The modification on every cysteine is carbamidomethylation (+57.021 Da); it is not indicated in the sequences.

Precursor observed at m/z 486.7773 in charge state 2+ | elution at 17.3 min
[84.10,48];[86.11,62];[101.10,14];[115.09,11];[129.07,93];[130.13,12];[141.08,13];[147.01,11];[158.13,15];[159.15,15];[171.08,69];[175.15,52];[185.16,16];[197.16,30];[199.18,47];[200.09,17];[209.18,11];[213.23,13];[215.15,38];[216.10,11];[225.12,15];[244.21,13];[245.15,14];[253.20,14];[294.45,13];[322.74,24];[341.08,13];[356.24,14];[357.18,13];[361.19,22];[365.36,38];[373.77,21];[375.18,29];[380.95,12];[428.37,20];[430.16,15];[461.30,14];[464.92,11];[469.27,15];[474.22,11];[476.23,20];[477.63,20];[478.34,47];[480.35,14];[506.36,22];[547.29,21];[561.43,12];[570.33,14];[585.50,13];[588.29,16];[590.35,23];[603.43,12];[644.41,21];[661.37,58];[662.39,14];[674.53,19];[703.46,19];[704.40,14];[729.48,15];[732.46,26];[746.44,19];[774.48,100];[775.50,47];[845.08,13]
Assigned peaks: 175.15 [y1 +R], 461.30 [y4 +QSA], 590.35 [y5 +E], 661.37 [y6 +A], 774.48 [y7 +L], 199.18 [b2 +VV], 158.13 [y1-NH3], 171.08 [a2], 86.11 [imm. L/I], 662.39 [y6 iso1], 775.50 [y7 iso1]
Match: VVLAEQSAR (confident, 98%)
Chemical formula: C41H73N13O14; Mass error: +0.1 ppm; Backbone bonds with an ion: 5 of 8; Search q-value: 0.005; Protein: Vacuolar proton translocating ATPase subunit, putative (TGME49_290720, S8F3H5); Position in protein: 491-499; Species: Toxoplasma gondii; Precursor neutral mass: 971.540 Da; Order taken from the database: Q6-A8

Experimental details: Sample source (organism): Toxoplasma gondii. Proteins were subjected to digestion with trypsin. The spectra were recorded on Orbitrap Eclipse. Fragment masses are of low resolution, good to about 0.5 m/z.